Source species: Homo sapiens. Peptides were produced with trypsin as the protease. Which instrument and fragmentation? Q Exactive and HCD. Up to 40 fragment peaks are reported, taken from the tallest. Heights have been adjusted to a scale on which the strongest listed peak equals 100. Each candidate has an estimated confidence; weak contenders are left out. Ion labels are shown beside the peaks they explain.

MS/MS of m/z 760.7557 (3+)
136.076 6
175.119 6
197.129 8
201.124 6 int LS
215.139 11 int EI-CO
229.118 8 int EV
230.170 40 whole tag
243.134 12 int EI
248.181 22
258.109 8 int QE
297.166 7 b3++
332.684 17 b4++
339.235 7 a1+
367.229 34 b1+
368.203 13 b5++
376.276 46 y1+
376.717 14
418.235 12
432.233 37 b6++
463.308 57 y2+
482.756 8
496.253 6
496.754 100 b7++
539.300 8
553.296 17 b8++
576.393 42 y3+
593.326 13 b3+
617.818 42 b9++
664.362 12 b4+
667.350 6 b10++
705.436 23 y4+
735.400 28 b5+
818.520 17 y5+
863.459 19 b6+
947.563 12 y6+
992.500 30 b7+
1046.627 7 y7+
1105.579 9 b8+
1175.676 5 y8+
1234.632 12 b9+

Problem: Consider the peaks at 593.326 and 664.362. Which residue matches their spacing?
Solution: Gap of 71.036 observed, consistent with residue mass 71.037 for alanine (A).

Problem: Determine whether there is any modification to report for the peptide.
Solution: Yes, the peptide is modified: a TMT 6/10/11-plex tag on the N-terminus and a TMT 6/10/11-plex tag on K16.

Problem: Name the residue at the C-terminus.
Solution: Lysine [K].

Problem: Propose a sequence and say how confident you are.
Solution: (tmt)-HPEAAQEIEVELELSK(tmt) (99%)

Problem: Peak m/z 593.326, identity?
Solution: The ion at m/z 593.326 is b3+, corresponding to the first 3 residues (HPE), charge 1+.

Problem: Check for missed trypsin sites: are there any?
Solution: No missed cleavages.